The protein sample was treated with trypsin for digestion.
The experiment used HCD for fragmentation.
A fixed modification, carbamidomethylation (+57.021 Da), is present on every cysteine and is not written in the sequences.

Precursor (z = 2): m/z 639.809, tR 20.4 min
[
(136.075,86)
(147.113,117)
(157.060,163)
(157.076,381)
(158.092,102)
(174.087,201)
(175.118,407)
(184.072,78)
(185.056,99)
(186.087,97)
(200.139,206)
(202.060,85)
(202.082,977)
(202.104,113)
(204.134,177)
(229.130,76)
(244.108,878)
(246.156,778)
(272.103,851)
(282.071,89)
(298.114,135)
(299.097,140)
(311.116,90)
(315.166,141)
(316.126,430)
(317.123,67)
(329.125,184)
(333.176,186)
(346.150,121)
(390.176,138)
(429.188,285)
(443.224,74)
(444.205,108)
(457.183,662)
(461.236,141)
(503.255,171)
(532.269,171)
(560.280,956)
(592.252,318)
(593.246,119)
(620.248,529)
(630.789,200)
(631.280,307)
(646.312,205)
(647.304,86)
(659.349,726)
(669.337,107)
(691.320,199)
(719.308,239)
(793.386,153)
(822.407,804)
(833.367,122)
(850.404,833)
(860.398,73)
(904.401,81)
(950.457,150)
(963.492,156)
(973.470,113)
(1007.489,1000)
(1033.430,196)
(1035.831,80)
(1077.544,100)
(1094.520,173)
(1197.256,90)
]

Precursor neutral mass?
1277.603 Da, found by subtracting 1.00728 from the m/z and multiplying the difference by 2.

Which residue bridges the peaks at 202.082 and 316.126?
A gap of 114.044 fits asparagine (N), residue mass 114.043.

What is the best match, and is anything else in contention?
1. NSNIGFNAQEGK [0.99]

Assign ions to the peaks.
- y1, 147.11
- a2, 174.09
- b2-18, 184.07
- b2-17, 185.06
- b2, 202.08
- y2, 204.13
- b3-18, 298.11
- b3-17, 299.10
- y3-18, 315.17
- b3, 316.13
- y3, 333.18
- internal GFNA, 390.18
- y4-18, 443.22
- y4-17, 444.21
- y4, 461.24
- y5, 532.27
- y6, 646.31
- y7, 793.39
- y8-17, 833.37
- y8, 850.40
- y9, 963.49
- y10, 1077.54

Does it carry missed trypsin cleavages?
Zero missed sites.